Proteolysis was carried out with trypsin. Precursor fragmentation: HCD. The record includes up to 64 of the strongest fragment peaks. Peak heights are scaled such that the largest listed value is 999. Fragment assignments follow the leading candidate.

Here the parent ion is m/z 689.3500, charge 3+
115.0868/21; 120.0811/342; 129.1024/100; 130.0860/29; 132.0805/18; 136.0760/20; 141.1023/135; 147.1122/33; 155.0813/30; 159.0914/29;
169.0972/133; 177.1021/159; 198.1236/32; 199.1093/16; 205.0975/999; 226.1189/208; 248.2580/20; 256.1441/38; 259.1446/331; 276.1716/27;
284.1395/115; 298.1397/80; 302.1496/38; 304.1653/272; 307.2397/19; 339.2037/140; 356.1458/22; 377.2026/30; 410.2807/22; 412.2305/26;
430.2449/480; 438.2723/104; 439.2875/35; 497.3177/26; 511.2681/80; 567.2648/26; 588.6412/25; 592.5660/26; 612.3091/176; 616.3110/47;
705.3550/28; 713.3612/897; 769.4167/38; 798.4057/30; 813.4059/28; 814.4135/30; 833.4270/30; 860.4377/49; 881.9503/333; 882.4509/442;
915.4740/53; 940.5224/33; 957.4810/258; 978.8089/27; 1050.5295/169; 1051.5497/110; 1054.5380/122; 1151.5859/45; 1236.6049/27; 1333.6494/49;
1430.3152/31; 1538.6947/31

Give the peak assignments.
147.1122 (y(1)+), 430.2449 (y(3)+), 616.3110 (y(5)+), 713.3612 (y(6)+), 860.4377 (y(7)+), 957.4810 (y(8)+), 1054.5380 (y(9)+), 1151.5859 (y(10)+), 833.4270 (y(15)++), 881.9503 (y(16)++), 205.0975 (b(2)+), 304.1653 (b(3)+), 814.4135 (b(8)+), 915.4740 (b(9)+), 129.1024 (y(1)-H2O+), 130.0860 (y(1)-NH3+), 177.1021 (a(2)+), 276.1716 (a(3)+), 141.1023 (int. PA-CO), 155.0813 (int. PG), 169.0972 (int. PA), 199.1093 (int. TP), 256.1441 (int. PW-CO), 284.1395 (int. PW), 298.1397 (int. PAE), 302.1496 (int. FPG), 412.2305 (int. GRTP), 612.3091 (int. PAEGRT), 120.0811 (imm(F)), 159.0914 (imm(W)), 882.4509 (y(16)++ iso1)

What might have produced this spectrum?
{"FGVPAEGRTPPPFPGEPWK": "90%"}

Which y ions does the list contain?
y1, y3, y5, y6, y7, y8, y9, y10, y15 and y16.

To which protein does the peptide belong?
Heat shock protein beta-8 (HSPB8, Q9UJY1), residues 79 to 97.

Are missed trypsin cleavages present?
1, C-terminal to R8.

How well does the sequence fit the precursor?
By calculation the m/z is 689.3547, which means an error of -6.8 ppm.